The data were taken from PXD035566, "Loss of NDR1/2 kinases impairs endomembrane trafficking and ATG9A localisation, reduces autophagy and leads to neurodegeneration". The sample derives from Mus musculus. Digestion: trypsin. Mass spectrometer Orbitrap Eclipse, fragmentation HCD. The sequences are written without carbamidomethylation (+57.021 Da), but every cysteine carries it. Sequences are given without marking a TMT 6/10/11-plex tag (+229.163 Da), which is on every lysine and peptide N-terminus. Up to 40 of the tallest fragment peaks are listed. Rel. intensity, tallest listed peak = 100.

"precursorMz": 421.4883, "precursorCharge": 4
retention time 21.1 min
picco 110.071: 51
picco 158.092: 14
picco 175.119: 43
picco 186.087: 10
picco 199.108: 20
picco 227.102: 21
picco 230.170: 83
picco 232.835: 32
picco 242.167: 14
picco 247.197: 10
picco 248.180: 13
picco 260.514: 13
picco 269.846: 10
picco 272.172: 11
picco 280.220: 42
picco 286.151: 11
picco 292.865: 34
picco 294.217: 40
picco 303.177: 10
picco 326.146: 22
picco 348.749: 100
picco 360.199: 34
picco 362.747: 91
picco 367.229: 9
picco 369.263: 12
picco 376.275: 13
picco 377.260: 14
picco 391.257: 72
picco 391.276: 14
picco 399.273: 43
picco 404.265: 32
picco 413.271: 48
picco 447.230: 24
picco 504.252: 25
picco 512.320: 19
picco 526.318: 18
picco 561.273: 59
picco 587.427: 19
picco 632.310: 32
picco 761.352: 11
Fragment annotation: 175.119: y(1), 303.177: y(2), 360.199: y(3), 447.230: y(4), 504.252: y(5), 561.273: y(6), 632.310: y(7), 761.352: y(8), 587.427: b(1), 294.217: b(1)^2, 362.747: b(2)^2, 242.167: b(2)^3, 413.271: b(3)^2, 526.318: b(5)^2, 158.092: y(1)-NH3, 286.151: y(2)-NH3, 404.265: b(3)-H2O^2, 186.087: internal GQ, 199.108: internal TP, 227.102: internal PE, 110.071: immonium H, 230.170: tag ion
Candidate sequences:
1. KHTPEAGGSGQR [near certain]
Calculated monoisotopic mass: 1681.9266 Da
Precursor mass error: -1.5 ppm
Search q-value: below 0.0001
Source protein: A-kinase anchor protein 5 (Akap5, D3YVF0)
Taxon: Mus musculus